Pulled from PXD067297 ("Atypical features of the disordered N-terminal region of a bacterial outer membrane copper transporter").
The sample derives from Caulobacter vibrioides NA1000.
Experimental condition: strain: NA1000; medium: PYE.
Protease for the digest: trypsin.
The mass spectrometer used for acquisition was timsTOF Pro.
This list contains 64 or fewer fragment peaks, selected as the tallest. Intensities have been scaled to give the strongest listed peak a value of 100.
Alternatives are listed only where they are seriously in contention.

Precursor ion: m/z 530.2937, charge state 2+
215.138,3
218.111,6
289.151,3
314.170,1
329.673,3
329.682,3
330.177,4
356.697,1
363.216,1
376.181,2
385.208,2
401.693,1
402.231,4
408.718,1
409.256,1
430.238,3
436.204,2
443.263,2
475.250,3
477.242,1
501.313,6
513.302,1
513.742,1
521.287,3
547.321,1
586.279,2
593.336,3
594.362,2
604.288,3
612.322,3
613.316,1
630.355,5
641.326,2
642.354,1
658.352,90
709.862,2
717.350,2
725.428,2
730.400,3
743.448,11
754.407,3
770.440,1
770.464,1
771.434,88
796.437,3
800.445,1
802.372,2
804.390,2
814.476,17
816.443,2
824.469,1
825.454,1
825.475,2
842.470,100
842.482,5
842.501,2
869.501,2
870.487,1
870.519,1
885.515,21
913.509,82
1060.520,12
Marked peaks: 218.111 y2 +AQ; 289.151 y3 +A; 402.231 y4 +L; 630.355 y6 +VE; 430.238 b4; 658.352 b6 +VE; 329.682 b6++; 771.434 b7 +L; 842.470 b8 +A; 913.509 b9 +A; 385.208 y4-NH3; 613.316 y6-NH3; 641.326 b6-NH3; 754.407 b7-NH3; 824.469 b8-H2O; 825.454 b8-NH3; 814.476 a8; 885.515 a9; 521.287 prec-H2O++; 314.170 int. ELA
Candidate peptides: {"RATTVELAAQ": "99%"}
Modifications: none
Calculated mass: 1058.5720 Da
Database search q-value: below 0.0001
Organism: Caulobacter vibrioides
Precursor neutral mass: 1058.573 Da